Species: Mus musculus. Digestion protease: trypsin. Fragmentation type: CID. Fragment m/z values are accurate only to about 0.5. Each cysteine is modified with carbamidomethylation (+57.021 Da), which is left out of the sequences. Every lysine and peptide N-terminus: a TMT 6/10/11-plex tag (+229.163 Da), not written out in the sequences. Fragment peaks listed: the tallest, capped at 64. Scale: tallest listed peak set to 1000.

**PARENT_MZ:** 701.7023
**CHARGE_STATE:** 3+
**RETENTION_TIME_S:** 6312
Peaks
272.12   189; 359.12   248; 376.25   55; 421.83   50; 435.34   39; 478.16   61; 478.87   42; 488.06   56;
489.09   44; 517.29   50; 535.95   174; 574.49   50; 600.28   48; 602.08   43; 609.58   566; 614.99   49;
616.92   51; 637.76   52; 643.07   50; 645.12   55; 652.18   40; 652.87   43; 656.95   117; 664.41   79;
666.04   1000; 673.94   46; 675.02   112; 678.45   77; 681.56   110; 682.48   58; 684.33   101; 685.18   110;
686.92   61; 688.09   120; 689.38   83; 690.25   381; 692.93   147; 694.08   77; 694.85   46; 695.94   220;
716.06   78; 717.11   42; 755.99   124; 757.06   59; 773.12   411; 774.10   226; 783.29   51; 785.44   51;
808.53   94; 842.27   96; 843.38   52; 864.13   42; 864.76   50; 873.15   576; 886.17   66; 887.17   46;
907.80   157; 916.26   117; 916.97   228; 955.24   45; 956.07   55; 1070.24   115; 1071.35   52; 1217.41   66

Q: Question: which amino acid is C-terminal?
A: R = arginine.

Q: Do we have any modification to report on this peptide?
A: No, nothing to report.

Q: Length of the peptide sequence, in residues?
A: A total of 16 residues.

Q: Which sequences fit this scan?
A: LEQEILDFIGNNESPR, confident, 99%

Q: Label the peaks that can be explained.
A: 272.12 = y2; 359.12 = y3; 488.06 = y4; 517.29 = y9^2; 602.08 = y5; 609.58 = b8^2; 656.95 = b9-H2O^2; 666.04 = b9^2; 685.18 = b10-H2O^2; 688.09 = y12^2; 695.94 = parent-H2O^3; 716.06 = y6; 717.11 = y6 13C; 773.12 = y7; 774.10 = y7 13C; 808.53 = b12^2; 842.27 = b5; 843.38 = b5 13C; 873.15 = b13^2; 886.17 = y8; 887.17 = y8 13C; 907.80 = b14-H2O^2 or b14-NH3^2; 916.26 = b14^2; 1070.24 = b7; 1071.35 = b7 13C; 1217.41 = b8

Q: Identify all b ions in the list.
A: b5, b7, b8, b9, b12, b13 and b14.

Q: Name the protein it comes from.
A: R3H domain containing 1 (R3hdm1, E9Q9Q2), residues 174 to 189.

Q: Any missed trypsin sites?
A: It has none.